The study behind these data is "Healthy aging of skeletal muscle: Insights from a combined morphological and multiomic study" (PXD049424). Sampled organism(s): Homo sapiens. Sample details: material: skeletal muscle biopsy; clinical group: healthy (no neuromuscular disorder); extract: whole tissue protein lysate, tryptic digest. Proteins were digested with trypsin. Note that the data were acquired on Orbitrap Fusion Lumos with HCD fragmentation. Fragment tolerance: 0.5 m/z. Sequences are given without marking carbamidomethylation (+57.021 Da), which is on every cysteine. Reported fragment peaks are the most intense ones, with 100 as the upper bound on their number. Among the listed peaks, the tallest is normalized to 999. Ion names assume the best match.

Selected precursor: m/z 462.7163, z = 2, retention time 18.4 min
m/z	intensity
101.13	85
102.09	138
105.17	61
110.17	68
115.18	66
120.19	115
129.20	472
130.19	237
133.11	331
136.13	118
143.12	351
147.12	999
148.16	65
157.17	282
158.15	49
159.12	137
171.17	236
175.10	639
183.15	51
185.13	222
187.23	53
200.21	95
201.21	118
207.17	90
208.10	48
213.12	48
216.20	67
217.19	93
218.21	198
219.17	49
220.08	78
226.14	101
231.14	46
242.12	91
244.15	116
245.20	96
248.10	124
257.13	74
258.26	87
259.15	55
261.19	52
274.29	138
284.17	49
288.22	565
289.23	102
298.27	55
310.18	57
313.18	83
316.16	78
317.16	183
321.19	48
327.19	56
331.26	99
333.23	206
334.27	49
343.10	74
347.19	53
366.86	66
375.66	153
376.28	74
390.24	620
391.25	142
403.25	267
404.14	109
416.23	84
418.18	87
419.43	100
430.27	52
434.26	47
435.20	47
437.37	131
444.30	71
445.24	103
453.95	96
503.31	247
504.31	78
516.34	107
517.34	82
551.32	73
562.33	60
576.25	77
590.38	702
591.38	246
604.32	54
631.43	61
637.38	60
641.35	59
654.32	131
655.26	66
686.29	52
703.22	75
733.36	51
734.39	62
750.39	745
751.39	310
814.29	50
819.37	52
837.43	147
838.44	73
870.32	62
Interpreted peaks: 333.23 y2, 390.24 y3, 503.31 y4, 590.38 y5, 750.39 y6, 837.43 y7, 419.43 y7^2+, 175.10 b2, 129.20 y1-18, 316.16 y2-17, 733.36 y6-17, 819.37 y7-18, 157.17 b2-18, 317.16 b3-18, 147.12 y1 or a2, 453.95 parent-18^2+, 159.12 imm W, 391.25 y3 isotope, 504.31 y4 isotope, 591.38 y5 isotope, 751.39 y6 isotope, 838.44 y7 isotope
Assignment: SSCSIGWK (prob. 0.99)
Elemental formula: C39H61N11O13S; Precursor mass error: +1.0 ppm; Explained intensity: 46%; Observed mass: 923.418 Da; Order not fixed by the main ion series: W7-K8